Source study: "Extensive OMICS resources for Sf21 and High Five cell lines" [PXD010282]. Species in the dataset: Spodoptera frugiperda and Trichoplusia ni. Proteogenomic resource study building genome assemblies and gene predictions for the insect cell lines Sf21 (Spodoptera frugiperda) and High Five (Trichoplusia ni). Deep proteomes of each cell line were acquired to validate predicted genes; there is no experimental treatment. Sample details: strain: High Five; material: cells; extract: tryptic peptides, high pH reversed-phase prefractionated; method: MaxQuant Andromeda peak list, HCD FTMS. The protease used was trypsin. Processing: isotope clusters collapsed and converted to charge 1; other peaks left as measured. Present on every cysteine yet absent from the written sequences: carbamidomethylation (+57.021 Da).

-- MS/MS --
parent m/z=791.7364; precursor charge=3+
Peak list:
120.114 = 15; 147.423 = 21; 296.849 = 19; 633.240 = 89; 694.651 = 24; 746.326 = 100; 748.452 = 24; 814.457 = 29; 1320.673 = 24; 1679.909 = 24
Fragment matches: y12+ at 1320.67 | y15++ +PPL at 814.46 | b5+ at 633.24 | b6+ +I at 746.33
Leading candidate: RCSNDIPPLLDEISTSVLSEK
Certainty: 0.60